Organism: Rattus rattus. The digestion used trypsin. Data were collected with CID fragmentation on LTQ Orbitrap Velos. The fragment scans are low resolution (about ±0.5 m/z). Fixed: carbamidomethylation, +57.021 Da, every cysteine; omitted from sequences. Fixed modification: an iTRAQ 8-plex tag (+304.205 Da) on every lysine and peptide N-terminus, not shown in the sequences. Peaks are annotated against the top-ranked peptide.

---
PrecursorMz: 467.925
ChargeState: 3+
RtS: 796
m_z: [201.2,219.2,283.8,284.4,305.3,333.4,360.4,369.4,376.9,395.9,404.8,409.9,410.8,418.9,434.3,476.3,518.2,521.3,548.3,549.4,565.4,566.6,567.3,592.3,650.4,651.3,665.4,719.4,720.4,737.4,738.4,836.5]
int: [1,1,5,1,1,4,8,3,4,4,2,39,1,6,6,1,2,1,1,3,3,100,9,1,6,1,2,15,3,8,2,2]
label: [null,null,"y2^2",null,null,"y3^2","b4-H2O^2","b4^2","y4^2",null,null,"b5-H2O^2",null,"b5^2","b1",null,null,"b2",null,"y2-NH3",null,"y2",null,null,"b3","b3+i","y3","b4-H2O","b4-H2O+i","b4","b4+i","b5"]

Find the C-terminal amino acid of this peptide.
K, that is, lysine.

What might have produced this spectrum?
ESESVDK
Chance of being right: 99%